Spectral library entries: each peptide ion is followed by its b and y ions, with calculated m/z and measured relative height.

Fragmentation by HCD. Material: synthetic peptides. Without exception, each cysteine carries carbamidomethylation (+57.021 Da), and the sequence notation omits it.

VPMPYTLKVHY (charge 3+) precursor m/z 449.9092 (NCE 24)
(182.081,9%) <y1>
(197.128,6%) <b2>
(319.140,2%) <y2>
(328.169,1%) <b3>
(330.197,1%) <y5++>
(380.721,1%) <y6++>
(418.208,2%) <y3>
(425.222,1%) <b4>
(462.253,1%) <y7++>
(510.779,63%) <y8++>
(546.303,4%) <y4>
(576.299,42%) <y9++>
(583.823,5%) <b10++>
(588.285,1%) <b5>
(624.826,100%) <y10++>
(659.388,2%) <y5>
(689.333,1%) <b6>
(760.435,3%) <y6>
(923.499,2%) <y7>
(930.512,1%) <b8>
(1020.551,18%) <y8>
(1151.592,1%) <y9>

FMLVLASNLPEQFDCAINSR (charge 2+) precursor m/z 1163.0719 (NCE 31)
(175.119,5%) <y1>
(262.151,5%) <y2>
(279.116,30%) <b2>
(376.194,16%) <y3>
(392.200,34%) <b3>
(489.278,7%) <y4>
(491.269,13%) <b4>
(560.315,5%) <y5>
(604.353,5%) <b5>
(668.801,3%) <y11++>
(675.390,6%) <b6>
(720.346,22%) <y6>
(725.343,2%) <y12++>
(762.422,2%) <b7>
(835.373,9%) <y7>
(876.465,2%) <b8>
(982.441,9%) <y8>
(989.549,11%) <b9>
(1110.500,9%) <y9>
(1239.542,3%) <y10>
(1336.595,100%) <y11>
(1449.679,13%) <y12>
(1563.722,11%) <y13>
(1650.754,16%) <y14>
(1721.791,14%) <y15>
(1834.875,7%) <y16>
(1836.866,3%) <b16>

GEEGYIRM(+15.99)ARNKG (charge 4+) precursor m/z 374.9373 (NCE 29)
(187.071,47%) <b2>
(273.161,7%) <y5++>
(321.184,17%) <y8+++>
(375.538,28%) <y9+++>
(394.545,100%) <y10+++>
(424.730,18%) <y7++>
(437.559,32%) <y11+++>
(474.570,36%) <b12+++>
(481.272,31%) <y8++>
(562.803,20%) <y9++>
(591.314,55%) <y10++>

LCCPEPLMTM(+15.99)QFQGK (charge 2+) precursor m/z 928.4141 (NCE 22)
(204.134,6%) <y2>
(274.122,18%) <b2>
(332.193,5%) <y3>
(434.153,46%) <b3>
(479.261,2%) <y4>
(598.794,2%) <y10++>
(607.320,2%) <y5>
(660.248,21%) <b5>
(711.841,13%) <y12++>
(754.355,2%) <y6>
(791.857,100%) <y13++>
(855.403,15%) <y7>
(870.385,7%) <b7>
(871.872,11%) <y14++>
(986.443,10%) <y8>
(1001.425,7%) <b8>
(1196.580,52%) <y10>
(1325.623,2%) <y11>
(1377.567,2%) <b11>
(1422.676,74%) <y12>
(1582.706,16%) <y13>
(1652.694,2%) <b13>

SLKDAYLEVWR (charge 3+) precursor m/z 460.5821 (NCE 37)
(175.119,64%) <y1>
(201.123,13%) <b2>
(230.637,2%) <y3++>
(329.218,3%) <b3>
(361.198,54%) <y2>
(444.245,17%) <b4>
(460.267,99%) <y3>
(515.282,25%) <b5>
(589.309,100%) <y4>
(590.311,27%) <y9++>
(678.346,27%) <b6>
(702.393,22%) <y5>
(791.430,3%) <b7>
(865.457,1%) <y6>
(920.472,1%) <b8>
(936.494,2%) <y7>
(1051.521,2%) <y8>

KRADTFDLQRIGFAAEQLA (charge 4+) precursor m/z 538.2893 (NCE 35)
(203.139,28%) <y2>
(285.203,1%) <b2>
(331.198,2%) <y3>
(360.195,2%) <b6++>
(417.709,10%) <b7++>
(467.925,7%) <b12+++>
(471.267,8%) <b4>
(474.251,5%) <b8++>
(516.948,17%) <b13+++>
(538.280,22%) <b9++>
(540.627,41%) <b14+++>
(564.306,15%) <b15+++>
(607.320,9%) <b16+++>
(616.331,11%) <b10++>
(658.870,3%) <y12++>
(672.873,7%) <b11++>
(701.383,19%) <b12++>
(719.383,2%) <b6>
(774.918,37%) <b13++>
(810.436,89%) <b14++>
(834.410,7%) <b7>
(845.955,100%) <b15++>
(910.476,53%) <b16++>
(919.488,3%) <y9>
(974.505,7%) <b17++>

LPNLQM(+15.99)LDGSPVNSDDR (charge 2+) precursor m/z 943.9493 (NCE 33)
(175.119,32%) <y1>
(211.144,17%) <b2>
(290.146,48%) <y2>
(325.187,71%) <b3>
(405.173,7%) <y3>
(438.271,20%) <b4>
(492.205,15%) <y4>
(566.330,17%) <b5>
(606.248,23%) <y5>
(705.316,4%) <y6>
(713.365,14%) <b6>
(802.369,80%) <y7>
(826.449,2%) <b7>
(887.407,27%) <y16++>
(889.401,18%) <y8>
(941.476,8%) <b8>
(946.422,100%) <y9>
(1061.449,58%) <y10>
(1085.530,2%) <b10>
(1174.533,42%) <y11>
(1321.569,25%) <y12>
(1449.627,13%) <y13>
(1562.712,5%) <y14>
(1676.754,2%) <y15>